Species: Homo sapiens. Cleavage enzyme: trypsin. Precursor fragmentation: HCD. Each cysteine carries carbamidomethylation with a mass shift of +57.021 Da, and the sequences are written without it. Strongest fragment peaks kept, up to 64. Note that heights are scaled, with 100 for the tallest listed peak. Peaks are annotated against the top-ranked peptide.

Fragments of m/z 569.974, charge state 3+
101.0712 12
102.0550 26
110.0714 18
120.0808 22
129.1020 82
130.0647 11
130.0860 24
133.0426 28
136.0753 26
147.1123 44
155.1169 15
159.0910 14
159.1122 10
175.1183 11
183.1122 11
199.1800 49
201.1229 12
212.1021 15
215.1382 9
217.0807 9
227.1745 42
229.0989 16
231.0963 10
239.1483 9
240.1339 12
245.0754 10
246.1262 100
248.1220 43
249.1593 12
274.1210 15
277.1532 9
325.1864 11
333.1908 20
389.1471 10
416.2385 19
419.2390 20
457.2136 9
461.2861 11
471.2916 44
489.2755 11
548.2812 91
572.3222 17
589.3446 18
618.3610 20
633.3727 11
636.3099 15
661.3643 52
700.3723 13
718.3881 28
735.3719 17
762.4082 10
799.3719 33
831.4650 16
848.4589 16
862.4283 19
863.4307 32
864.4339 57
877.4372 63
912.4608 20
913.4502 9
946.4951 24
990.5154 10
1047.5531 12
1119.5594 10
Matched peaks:
* 548.2812 = b(4)
* 129.1020 = y(1)-H2O
* 877.4372 = b(7)
* 661.3643 = b(5)
* 147.1123 = y(1)
* 718.3881 = y(5)
* 136.0753 = imm Y
* 102.0550 = imm E
* 130.0860 = y(1)-NH3
* 946.4951 = y(7)
* 419.2390 = b(3)
* 333.1908 = y(2)
* 416.2385 = y(6) 2+
* 589.3446 = y(4)
* 572.3222 = y(4)-NH3
* 831.4650 = y(6)
* 159.0910 = imm W
* 700.3723 = y(5)-H2O
* 101.0712 = imm Q
* 1047.5531 = y(8)
* 633.3727 = a(5)
* 461.2861 = y(3)
* 990.5154 = b(8)
* 762.4082 = b(6)
* 1119.5594 = b(9)
First choice: RYVELTDLEQKWK
P(correct): 0.99
Mods: none; Formula: C78H122N20O23; From protein: Ropporin-1-like protein (ROPN1L, Q96C74); Residues: 90-102; Protein's organism: Homo sapiens; Observed mass: 1706.900 Da; Stretches of unproven order: R1-V3